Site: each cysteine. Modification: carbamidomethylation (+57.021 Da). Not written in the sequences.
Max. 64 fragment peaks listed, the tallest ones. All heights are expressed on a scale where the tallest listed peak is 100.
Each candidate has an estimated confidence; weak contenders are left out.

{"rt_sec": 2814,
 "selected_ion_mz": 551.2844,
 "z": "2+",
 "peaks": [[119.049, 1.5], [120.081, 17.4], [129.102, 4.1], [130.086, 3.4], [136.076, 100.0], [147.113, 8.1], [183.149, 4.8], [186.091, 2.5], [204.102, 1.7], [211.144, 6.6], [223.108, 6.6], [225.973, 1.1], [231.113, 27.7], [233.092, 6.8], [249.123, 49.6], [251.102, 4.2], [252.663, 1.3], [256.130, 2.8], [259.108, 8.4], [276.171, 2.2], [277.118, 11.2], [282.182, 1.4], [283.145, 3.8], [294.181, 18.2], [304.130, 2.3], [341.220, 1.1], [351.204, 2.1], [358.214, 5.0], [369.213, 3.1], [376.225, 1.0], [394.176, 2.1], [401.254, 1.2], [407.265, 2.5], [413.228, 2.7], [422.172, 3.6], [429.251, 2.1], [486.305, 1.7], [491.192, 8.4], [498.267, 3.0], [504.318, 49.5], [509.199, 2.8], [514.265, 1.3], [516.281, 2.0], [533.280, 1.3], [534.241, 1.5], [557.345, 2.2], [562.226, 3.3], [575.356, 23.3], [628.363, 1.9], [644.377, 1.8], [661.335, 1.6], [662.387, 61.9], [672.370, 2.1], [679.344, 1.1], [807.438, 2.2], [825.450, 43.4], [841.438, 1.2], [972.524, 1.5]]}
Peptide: EFYSAPLFK, probability 0.99
Elemental formula: C55H76N10O14 | Explained intensity: 85% | Measured neutral mass: 1100.554 Da | Residues the ladder does not order: none
Annotation:
136.076 imm(Y)
662.387 y6
249.123 a2
504.318 y4
825.450 y7
575.356 y5
294.181 y2
120.081 imm(F)
277.118 b2
259.108 b2-H2O
147.113 y1
233.092 internal-YS-H2O
223.108 internal-YS-CO
211.144 internal-PL
358.214 internal-PLF
183.149 internal-PL-CO
251.102 internal-YS
129.102 y1-H2O
422.172 b3-H2O
130.086 y1-NH3
369.213 internal-SAPL
509.199 b4-H2O
256.130 internal-SAP
413.228 y7++
407.265 y3
807.438 y7-H2O
276.171 y2-H2O
429.251 internal-APLF
644.377 y6-H2O
486.305 y4-H2O
972.524 y8
282.182 internal-APL
252.663 y4++

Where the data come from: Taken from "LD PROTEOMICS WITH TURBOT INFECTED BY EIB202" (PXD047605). The sample analysed here came from Scophthalmus maximus. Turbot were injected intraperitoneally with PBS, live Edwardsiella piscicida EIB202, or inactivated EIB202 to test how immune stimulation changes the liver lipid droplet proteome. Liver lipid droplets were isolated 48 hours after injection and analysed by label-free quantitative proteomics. The sample: material: liver lipid droplets; time: 48 hours post-injection; treatment: PBS injection (control). Protein digestion was performed with trypsin. Instrument: Q Exactive HF; fragmentation: HCD.